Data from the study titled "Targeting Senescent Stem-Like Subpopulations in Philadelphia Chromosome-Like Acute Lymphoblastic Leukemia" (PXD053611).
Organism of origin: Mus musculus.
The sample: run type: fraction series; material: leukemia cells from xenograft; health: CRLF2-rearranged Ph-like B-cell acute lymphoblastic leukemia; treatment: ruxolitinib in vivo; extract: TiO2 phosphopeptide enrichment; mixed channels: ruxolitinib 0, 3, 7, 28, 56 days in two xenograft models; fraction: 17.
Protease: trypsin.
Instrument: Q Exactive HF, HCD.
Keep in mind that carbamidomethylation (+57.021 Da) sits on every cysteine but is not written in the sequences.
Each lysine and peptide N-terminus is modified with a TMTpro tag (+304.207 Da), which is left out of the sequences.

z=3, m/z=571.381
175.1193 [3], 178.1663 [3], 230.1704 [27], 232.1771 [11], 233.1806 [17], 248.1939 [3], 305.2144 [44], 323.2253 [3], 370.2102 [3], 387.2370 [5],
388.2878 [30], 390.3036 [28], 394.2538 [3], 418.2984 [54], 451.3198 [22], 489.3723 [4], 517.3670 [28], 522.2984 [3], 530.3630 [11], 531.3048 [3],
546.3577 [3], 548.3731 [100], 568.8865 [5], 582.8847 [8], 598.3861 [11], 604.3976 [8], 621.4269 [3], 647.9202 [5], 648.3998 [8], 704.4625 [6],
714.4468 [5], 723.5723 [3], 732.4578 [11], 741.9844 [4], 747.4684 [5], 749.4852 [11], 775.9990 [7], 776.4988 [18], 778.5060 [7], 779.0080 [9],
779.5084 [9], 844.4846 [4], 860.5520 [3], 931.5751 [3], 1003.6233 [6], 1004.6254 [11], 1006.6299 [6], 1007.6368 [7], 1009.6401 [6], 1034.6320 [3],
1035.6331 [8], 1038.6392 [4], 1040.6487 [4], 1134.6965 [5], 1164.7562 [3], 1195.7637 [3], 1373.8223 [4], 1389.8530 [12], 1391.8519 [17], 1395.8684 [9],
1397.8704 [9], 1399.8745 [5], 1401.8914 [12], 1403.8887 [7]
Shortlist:
* LVSQKPK [99%]
Modifications: only the fixed ones | Source protein: Glucosidase 2 subunit beta (Prkcsh, O08795)
What each peak is:
175.1193 [3] (n/a), 178.1663 [3] (n/a), 230.1704 [27] (n/a), 232.1771 [11] (n/a), 233.1806 [17] (n/a), 248.1939 [3] (n/a), 305.2144 [44] (tag ion), 323.2253 [3] (n/a), 370.2102 [3] (n/a), 387.2370 [5] (n/a),
388.2878 [30] (n/a), 390.3036 [28] (a1), 394.2538 [3] (n/a), 418.2984 [54] (b1), 451.3198 [22] (y1), 489.3723 [4] (a2), 517.3670 [28] (b2), 522.2984 [3] (n/a), 530.3630 [11] (y2-H2O), 531.3048 [3] (n/a),
546.3577 [3] (y4-NH3(2+)), 548.3731 [100] (y2), 568.8865 [5] (n/a), 582.8847 [8] (b5(2+)), 598.3861 [11] (y5(2+)), 604.3976 [8] (b3), 621.4269 [3] (n/a), 647.9202 [5] (y6(2+)), 648.3998 [8] (SQK internal), 704.4625 [6] (a4),
714.4468 [5] (b4-H2O), 723.5723 [3] (n/a), 732.4578 [11] (b4), 741.9844 [4] (n/a), 747.4684 [5] (VSQK internal), 749.4852 [11] (n/a), 775.9990 [7] (n/a), 776.4988 [18] (n/a), 778.5060 [7] (n/a), 779.0080 [9] (n/a),
779.5084 [9] (n/a), 844.4846 [4] (n/a), 860.5520 [3] (n/a), 931.5751 [3] (n/a), 1003.6233 [6] (n/a), 1004.6254 [11] (n/a), 1006.6299 [6] (n/a), 1007.6368 [7] (n/a), 1009.6401 [6] (n/a), 1034.6320 [3] (n/a),
1035.6331 [8] (n/a), 1038.6392 [4] (n/a), 1040.6487 [4] (n/a), 1134.6965 [5] (n/a), 1164.7562 [3] (b5), 1195.7637 [3] (y5), 1373.8223 [4] (n/a), 1389.8530 [12] (n/a), 1391.8519 [17] (n/a), 1395.8684 [9] (n/a),
1397.8704 [9] (n/a), 1399.8745 [5] (n/a), 1401.8914 [12] (n/a), 1403.8887 [7] (n/a)